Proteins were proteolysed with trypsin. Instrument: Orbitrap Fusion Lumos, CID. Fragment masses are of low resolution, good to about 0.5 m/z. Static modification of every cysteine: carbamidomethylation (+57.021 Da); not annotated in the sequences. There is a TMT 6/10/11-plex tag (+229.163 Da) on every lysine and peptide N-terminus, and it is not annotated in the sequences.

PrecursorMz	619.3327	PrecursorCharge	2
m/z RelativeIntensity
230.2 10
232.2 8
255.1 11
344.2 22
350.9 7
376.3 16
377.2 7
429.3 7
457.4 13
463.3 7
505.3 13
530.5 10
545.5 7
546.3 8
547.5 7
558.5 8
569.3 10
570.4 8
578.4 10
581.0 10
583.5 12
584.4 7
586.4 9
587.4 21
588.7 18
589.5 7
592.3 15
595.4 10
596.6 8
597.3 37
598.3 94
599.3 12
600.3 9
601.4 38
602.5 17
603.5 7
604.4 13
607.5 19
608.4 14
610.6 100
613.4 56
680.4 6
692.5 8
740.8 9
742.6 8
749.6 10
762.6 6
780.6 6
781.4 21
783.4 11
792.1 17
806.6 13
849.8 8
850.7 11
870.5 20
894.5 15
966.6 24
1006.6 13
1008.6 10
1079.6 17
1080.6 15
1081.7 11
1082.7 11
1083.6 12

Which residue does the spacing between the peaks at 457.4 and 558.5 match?
Delta = 101.1; match: threonine (T) (residue mass 101.0).

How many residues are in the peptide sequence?
Peptide length = 8 residues.

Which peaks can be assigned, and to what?
680.4 (y5); 781.4 (y6 +T); 894.5 (y7 +I); 344.2 (b1 +N); 457.4 (b2 +I); 558.5 (b3 +T); 806.6 (b5 +FT); 966.6 (b6 +C); 429.3 (a2); 530.5 (a3); 610.6 (p-H2O²⁺)

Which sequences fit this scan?
NITFTCPR, 0.98